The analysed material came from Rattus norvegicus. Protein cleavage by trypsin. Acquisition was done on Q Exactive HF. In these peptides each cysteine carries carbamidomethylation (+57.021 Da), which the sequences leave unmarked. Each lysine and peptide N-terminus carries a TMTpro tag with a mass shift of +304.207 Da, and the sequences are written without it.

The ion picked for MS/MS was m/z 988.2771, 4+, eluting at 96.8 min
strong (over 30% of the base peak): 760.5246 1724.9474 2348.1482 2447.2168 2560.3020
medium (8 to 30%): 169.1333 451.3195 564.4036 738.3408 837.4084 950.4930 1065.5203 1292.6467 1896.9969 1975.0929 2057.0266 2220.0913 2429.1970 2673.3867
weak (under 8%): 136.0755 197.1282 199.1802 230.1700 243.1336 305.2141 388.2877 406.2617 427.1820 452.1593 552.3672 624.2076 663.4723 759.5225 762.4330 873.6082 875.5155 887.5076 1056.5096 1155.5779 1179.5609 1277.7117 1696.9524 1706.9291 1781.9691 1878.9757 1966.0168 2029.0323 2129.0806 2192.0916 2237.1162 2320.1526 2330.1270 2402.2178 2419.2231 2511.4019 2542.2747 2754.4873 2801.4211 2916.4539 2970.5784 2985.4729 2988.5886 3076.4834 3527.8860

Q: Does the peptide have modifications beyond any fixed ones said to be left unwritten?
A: No.

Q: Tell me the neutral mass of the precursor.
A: Mass (neutral) 3949.079 Da, computed as (m/z − 1.00728) × 4.

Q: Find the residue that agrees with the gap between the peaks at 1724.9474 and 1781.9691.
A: A difference of 57.0217 is observed; it matches glycine (G), residue mass 57.0215.

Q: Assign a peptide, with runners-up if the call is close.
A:
#1 TCGDVLDNLKGDCYQVLIEDCIPVLK [99%]

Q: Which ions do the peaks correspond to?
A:
136.08	imm Y
169.13	int. PV-CO
197.13	int. PV
243.13	int. IE
305.21	whole tag
406.26	b1
451.32	y1
452.16	int. CYQ
564.40	y2
663.47	y3
738.34	b4
760.52	y4
837.41	b5
873.61	y5
950.49	b6
1065.52	b7
1179.56	b8
1277.71	y8
1292.65	b9
1696.95	a10
1706.93	b10-H2O
1724.95	b10
1781.97	b11
1878.98	b12-H2O
1897.00	b12
2029.03	a13
2057.03	b13
2192.09	a14
2220.09	b14
2320.15	a15
2330.13	b15-H2O
2348.15	b15
2419.22	a16
2429.20	b16-H2O
2447.22	b16
2542.27	b17-H2O
2560.30	b17
2673.39	b18
2754.49	y18-NH3

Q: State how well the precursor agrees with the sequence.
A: We calculate m/z 988.2778, so the error is -0.7 ppm.

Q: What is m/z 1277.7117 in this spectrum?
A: The ion y8 accounts for m/z 1277.7117: the last 8 residues (EDCIPVLK), charge 1+.

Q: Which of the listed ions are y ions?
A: y1, y2, y3, y4, y5 and y8.